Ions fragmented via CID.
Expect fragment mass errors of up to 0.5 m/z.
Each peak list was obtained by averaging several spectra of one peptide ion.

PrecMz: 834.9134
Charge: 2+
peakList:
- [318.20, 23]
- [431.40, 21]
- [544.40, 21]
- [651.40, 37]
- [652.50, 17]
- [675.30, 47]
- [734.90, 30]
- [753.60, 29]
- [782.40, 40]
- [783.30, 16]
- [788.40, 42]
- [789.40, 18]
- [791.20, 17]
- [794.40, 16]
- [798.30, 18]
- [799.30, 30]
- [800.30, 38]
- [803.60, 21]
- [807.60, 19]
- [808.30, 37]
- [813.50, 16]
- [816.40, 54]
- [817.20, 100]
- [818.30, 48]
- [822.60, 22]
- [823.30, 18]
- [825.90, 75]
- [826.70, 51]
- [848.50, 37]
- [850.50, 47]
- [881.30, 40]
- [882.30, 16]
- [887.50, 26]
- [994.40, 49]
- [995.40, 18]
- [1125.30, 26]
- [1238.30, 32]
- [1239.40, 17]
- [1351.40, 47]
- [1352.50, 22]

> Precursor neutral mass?
By the relation M = (m/z − 1.00728) × 2, M is 1667.812 Da.

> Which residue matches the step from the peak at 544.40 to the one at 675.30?
It works out to 130.90, which fits methionine (M) (residue mass 131.04).

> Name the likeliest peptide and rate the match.
Q[-17.0265]HSNSNMVIMLIGNK, near certain, 99%

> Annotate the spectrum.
[(318.20, "y(3)"), (431.40, "y(4)"), (544.40, "y(5)"), (651.40, "b(6)"), (652.50, "b(6) isotope"), (675.30, "y(6)"), (782.40, "b(7)"), (783.30, "b(7) isotope"), (788.40, "y(7)"), (789.40, "y(7) isotope"), (825.90, "precursor-18^2"), (881.30, "b(8)"), (882.30, "b(8) isotope"), (887.50, "y(8)"), (994.40, "b(9)"), (995.40, "b(9) isotope"), (1125.30, "b(10)"), (1238.30, "b(11)"), (1239.40, "b(11) isotope"), (1351.40, "b(12)"), (1352.50, "b(12) isotope")]